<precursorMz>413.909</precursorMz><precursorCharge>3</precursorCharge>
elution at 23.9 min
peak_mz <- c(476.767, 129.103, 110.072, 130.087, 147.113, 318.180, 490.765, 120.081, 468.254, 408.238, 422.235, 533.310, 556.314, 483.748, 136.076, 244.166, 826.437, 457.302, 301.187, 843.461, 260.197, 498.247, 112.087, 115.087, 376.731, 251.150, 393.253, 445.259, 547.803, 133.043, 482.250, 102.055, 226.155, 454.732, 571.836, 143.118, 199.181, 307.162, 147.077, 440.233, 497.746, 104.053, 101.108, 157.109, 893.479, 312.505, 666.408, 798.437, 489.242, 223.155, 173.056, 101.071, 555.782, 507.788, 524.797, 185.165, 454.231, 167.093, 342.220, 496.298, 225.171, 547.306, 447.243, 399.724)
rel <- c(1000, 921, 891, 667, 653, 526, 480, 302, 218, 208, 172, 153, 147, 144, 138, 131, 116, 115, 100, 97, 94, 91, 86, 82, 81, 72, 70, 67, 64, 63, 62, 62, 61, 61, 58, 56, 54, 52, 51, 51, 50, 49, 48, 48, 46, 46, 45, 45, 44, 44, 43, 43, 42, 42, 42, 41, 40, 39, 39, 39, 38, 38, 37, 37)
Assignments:
| m/z | ion |
|---|---|
| 101.108 | immonium K |
| 110.072 | immonium H |
| 112.087 | immonium R-NH3 |
| 129.103 | y1-H2O |
| 130.087 | y1-NH3 |
| 133.043 | immonium C(cam) |
| 147.113 | y1 |
| 223.155 | int HL-CO |
| 251.150 | int HL |
| 260.197 | y2 |
| 342.220 | b6++ |
| 408.238 | prec-NH3+++ |
| 422.235 | b7++ |
| 482.250 | b8-NH3++ |
| 490.765 | b8++ |
| 496.298 | b4-NH3 |
| 547.306 | b9++ |
| 666.408 | b6-NH3 |
| 826.437 | b7-NH3 |
| 843.461 | b7 |
Best hit: RLSRLGC(+57.02)HLK [highly likely, 90%]
Formula: C52H94N20O13S
Calculated monoisotopic mass: 1238.7030 Da
Intensity explained: 51%
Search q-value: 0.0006
Stretches of unproven order: R1-G6

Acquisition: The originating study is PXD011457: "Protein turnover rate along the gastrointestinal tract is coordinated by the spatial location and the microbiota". In terms of species, the sample is from Mus musculus. Protease: trypsin. The fragmentation method was HCD.